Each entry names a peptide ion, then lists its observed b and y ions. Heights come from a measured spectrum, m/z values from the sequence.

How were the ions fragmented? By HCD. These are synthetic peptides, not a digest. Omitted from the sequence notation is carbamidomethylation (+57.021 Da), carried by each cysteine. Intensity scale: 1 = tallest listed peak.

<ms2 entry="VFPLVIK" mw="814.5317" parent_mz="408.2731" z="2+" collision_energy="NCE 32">
<mz_array>147.113 247.144 260.197 285.205 344.197 358.739 359.265 457.281 472.349 569.402 716.471</mz_array>
<intensity_array>0.32 0.17 0.51 0.48 0.03 0.03 0.40 0.06 0.20 1.00 0.07</intensity_array>
<label>"y1" "b2" "y2" "y5^2+" "b3" "y6^2+" "y3" "b4" "y4" "y5" "y6"</label>
</ms2>

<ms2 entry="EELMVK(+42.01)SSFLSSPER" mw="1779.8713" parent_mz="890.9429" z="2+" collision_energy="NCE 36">
<mz_array>175.119 259.092 372.177 401.214 575.278 688.362 826.422 835.431 922.463 1009.495 1179.600 1278.669 1409.709</mz_array>
<intensity_array>0.29 0.49 0.45 0.13 0.28 0.12 0.11 0.09 0.32 0.82 1.00 0.45 0.15</intensity_array>
<label>"y1" "b2" "b3" "y3" "y5" "y6" "y14^2+" "y7" "y8" "y9" "y10" "y11" "y12"</label>
</ms2>

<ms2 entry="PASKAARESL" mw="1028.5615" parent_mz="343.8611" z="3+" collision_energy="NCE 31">
<mz_array>132.102 169.097 192.616 219.134 228.134 256.129 341.703 384.224 387.727 406.225 431.243 449.741 466.762 504.278 575.315 646.352 774.447 861.479</mz_array>
<intensity_array>0.13 0.24 0.02 0.04 0.05 0.09 0.03 0.02 0.10 0.03 0.06 0.03 0.04 0.11 0.48 1.00 0.17 0.04</intensity_array>
<label>"y1" "b2" "b4^2+" "y2" "b5^2+" "b3" "b7^2+" "b4" "y7^2+" "b8^2+" "y8^2+" "b9^2+" "y9^2+" "y4" "y5" "y6" "y7" "y8"</label>
</ms2>

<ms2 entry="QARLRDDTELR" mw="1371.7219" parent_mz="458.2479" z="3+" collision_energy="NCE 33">
<mz_array>175.119 288.203 313.198 370.712 428.225 452.728 478.749 509.270 518.293 543.270 599.812 633.320 748.347</mz_array>
<intensity_array>0.71 1.00 0.12 0.41 1.00 0.18 0.18 0.24 0.71 1.00 0.24 0.24 0.12</intensity_array>
<label>"y1" "y2" "b5^2+" "b6^2+" "b7^2+" "y7^2+" "b8^2+" "y8^2+" "y4" "b9^2+" "b10^2+" "y5" "y6"</label>
</ms2>

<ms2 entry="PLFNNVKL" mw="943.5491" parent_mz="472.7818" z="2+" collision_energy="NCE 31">
<mz_array>132.102 211.144 260.197 358.213 472.255 586.298 587.351 685.367 734.420 847.504</mz_array>
<intensity_array>0.23 0.45 0.57 0.16 0.28 0.41 0.11 0.30 1.00 0.54</intensity_array>
<label>"y1" "b2" "y2" "b3" "b4" "b5" "y5" "b6" "y6" "y7"</label>
</ms2>

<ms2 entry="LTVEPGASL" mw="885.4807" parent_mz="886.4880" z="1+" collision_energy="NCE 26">
<mz_array>443.250 444.245 573.288 597.324 668.361 755.393</mz_array>
<intensity_array>0.05 1.00 0.07 0.01 0.09 0.05</intensity_array>
<label>"b4" "y5" "y6" "b6" "b7" "b8"</label>
</ms2>

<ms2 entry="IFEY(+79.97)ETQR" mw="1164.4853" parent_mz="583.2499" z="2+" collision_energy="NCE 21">
<mz_array>175.119 261.160 303.178 390.202 404.225 453.174 526.708 533.268 633.232 762.275 776.297 863.322 905.340 991.381 1052.408</mz_array>
<intensity_array>0.05 0.50 0.04 0.10 0.06 0.16 0.81 0.08 0.04 0.03 0.30 0.01 1.00 0.03 0.22</intensity_array>
<label>"y1" "b2" "y2" "b3" "y3" "y6^2+" "y7^2+" "y4" "b4" "b5" "y5" "b6" "y6" "b7" "y7"</label>
</ms2>

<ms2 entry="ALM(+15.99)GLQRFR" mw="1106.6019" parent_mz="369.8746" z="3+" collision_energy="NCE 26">
<mz_array>175.119 185.128 303.677 322.187 360.219 388.730 462.248 478.288 518.790</mz_array>
<intensity_array>0.03 0.08 0.01 0.02 0.02 0.53 1.00 0.01 0.17</intensity_array>
<label>"y1" "b2" "y4^2+" "y2" "y5^2+" "y6^2+" "y7^2+" "y3" "y8^2+"</label>
</ms2>

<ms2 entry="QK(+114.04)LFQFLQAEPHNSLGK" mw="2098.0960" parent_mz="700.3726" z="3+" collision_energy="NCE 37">
<mz_array>147.113 204.134 316.182 317.218 328.180 371.204 376.706 380.211 404.250 484.288 518.293 631.356 655.352 752.405 759.415 881.448 906.483 952.485 1080.543 1193.627</mz_array>
<intensity_array>0.19 0.26 0.03 0.07 0.07 0.14 0.14 0.07 0.10 0.11 0.36 0.13 0.26 1.00 0.11 0.10 0.11 0.24 0.07 0.04</intensity_array>
<label>"y1" "y2" "b4^2+" "y3" "y6^2+" "b2" "y7^2+" "b5^2+" "y4" "b3" "y5" "b4" "y6" "y7" "b5" "y8" "b6" "y9" "y10" "y11"</label>
</ms2>

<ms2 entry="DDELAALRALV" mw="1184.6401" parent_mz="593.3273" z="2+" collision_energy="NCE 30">
<mz_array>118.086 231.061 231.170 302.207 360.104 442.727 458.309 473.188 478.246 544.225 571.393 615.262 642.430 713.467 728.346 826.551 884.447 955.484 1068.568</mz_array>
<intensity_array>0.06 0.35 0.06 0.01 0.81 0.14 0.21 0.22 0.07 0.11 0.29 0.07 0.61 1.00 0.01 0.28 0.07 0.24 0.09</intensity_array>
<label>"y1" "b2" "y2" "y3" "b3" "b8^2+" "y4" "b4" "b9^2+" "b5" "y5" "b6" "y6" "y7" "b7" "y8" "b8" "b9" "b10"</label>
</ms2>

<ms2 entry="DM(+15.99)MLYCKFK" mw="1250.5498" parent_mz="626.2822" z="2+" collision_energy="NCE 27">
<mz_array>147.113 263.070 294.181 394.110 422.276 429.731 495.251 507.194 568.769 582.307 670.258 745.370 830.288 858.454 958.383 989.495 1105.452</mz_array>
<intensity_array>0.21 0.97 0.24 0.61 0.12 0.02 0.19 0.19 0.49 0.37 0.05 0.97 0.03 0.73 0.03 1.00 0.11</intensity_array>
<label>"y1" "b2" "y2" "b3" "y3" "y6^2+" "y7^2+" "b4" "y8^2+" "y4" "b5" "y5" "b6" "y6" "b7" "y7" "b8"</label>
</ms2>